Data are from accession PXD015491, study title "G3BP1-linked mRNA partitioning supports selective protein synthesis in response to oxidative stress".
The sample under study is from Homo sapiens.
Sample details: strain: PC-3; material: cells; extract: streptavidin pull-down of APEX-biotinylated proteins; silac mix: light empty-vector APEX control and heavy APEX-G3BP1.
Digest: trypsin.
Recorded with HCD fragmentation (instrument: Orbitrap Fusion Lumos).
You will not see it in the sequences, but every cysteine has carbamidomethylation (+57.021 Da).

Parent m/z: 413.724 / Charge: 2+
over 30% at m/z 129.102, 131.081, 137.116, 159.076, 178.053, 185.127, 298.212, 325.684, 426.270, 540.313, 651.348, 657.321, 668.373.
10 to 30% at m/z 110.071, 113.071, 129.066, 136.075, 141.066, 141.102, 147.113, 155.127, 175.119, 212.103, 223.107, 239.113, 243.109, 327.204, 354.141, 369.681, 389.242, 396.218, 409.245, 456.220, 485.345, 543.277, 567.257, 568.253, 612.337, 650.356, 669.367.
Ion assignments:
- 131.081: a(2)
- 141.066: b(2)-H2O
- 159.076: b(2)
- 185.127: y(1)
- 243.109: int(QN)
- 298.212: y(2)
- 409.245: y(3)-NH3
- 426.270: y(3)
- 540.313: y(4)
- 651.348: y(5)-NH3
- 668.373: y(5)
Call: GTQNQLR(+10)
Confidence: 0.99
Elemental formula: C26[13C]6H57N9[15N]4O12
Calculated monoisotopic mass: 825.4332 Da
Matched intensity: 47%
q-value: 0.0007
From protein: Zinc finger RNA-binding protein (ZFR, Q96KR1)
Taxon: Homo sapiens
Order not shown by the fragments: G1-T2